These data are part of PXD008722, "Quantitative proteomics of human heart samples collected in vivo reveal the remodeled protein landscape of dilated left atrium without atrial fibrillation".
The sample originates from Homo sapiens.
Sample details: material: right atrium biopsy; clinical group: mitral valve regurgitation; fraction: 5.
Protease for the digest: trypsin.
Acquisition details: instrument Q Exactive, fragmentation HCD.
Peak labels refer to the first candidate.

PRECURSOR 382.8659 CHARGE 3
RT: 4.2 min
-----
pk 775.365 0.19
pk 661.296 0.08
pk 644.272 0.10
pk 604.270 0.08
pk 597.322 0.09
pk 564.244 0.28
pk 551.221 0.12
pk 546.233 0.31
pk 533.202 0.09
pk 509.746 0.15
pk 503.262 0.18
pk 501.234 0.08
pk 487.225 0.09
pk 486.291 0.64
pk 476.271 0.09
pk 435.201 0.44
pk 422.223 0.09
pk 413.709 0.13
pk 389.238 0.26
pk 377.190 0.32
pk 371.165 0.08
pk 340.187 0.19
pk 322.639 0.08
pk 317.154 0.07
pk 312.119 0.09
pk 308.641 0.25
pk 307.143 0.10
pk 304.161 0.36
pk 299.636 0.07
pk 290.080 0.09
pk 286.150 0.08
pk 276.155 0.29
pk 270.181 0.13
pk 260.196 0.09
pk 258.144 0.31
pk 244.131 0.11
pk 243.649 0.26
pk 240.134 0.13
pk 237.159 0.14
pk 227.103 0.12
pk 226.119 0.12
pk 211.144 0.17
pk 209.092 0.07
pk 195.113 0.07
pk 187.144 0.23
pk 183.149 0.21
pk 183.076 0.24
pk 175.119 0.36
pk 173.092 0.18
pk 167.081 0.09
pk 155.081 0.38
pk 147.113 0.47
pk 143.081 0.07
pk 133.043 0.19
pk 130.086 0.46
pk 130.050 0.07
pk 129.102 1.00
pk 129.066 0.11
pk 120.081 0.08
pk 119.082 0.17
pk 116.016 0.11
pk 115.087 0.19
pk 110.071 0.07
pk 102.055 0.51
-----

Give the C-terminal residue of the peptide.
K (lysine).

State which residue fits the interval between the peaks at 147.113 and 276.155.
Measured gap 129.042 versus residue mass 129.043: a match to glutamate (E).

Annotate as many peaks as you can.
147.113  y1
276.155  y2
389.238  y3
486.291  y4
243.649  y4^2+
775.365  y6
509.746  y8^2+
244.131  b2
661.296  b5
129.102  y1-H2O
130.086  y1-NH3
258.144  y2-H2O
597.322  y5-H2O
501.234  y8-NH3^2+
226.119  b2-H2O
227.103  b2-NH3
644.272  b5-NH3
322.639  b5-NH3^2+
371.165  b6-NH3^2+
377.190  p-NH3^3+
340.187  internal EPL
533.202  internal DKC(cam)E
102.055  E immonium
133.043  C(cam) immonium

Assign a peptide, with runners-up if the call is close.
KDKC(cam)EPLEK
Est. probability: 99%